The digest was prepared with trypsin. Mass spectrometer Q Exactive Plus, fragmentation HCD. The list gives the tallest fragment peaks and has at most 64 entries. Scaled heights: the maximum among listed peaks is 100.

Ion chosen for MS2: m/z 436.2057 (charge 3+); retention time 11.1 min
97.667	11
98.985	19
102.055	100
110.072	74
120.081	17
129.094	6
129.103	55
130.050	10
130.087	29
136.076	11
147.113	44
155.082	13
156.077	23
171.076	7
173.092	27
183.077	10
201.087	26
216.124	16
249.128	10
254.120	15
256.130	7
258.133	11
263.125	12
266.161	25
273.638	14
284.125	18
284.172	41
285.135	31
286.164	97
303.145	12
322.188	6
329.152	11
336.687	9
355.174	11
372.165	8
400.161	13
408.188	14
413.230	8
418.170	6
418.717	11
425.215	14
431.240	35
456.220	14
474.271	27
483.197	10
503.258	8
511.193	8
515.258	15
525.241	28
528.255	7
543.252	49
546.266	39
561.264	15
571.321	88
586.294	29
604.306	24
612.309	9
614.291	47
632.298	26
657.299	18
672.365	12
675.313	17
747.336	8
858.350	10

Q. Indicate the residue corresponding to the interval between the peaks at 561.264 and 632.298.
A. The peaks are 71.034 apart, matching alanine (A) with residue mass 71.037.

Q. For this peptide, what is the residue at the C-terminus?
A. K, that is, lysine.

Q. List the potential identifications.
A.
- ESRTSAEN(deam)FHK, 99%

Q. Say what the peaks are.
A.
- 102.06: a1
- 110.07: H immonium
- 129.10: y1-H2O
- 543.25: b5-H2O
- 614.29: b6-H2O
- 147.11: y1
- 284.17: y2
- 546.27: y4
- 431.24: y3
- 285.14: internal FH
- 130.09: y1-NH3
- 173.09: internal AE-CO
- 201.09: internal AE
- 632.30: b6
- 266.16: y2-H2O
- 604.31: a6
- 657.30: y5-H2O
- 120.08: F immonium
- 675.31: y5
- 216.12: y3++
- 561.26: b5
- 273.64: y4++
- 408.19: y7-H2O++
- 456.22: b4-H2O
- 400.16: internal N(deam)FH
- 329.15: y5-H2O++
- 355.17: b3-H2O
- 183.08: internal AE-H2O
- 413.23: y3-H2O
- 528.26: y4-H2O

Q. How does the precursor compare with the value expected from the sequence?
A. m/z (calc) = 436.2056; error = +0.3 ppm.

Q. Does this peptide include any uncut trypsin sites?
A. 1 in total, after R3.

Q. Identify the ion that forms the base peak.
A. The m/z 102.055 peak is a1, meaning the first residue (E), charge 1+, minus CO.

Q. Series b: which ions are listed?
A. b5 and b6.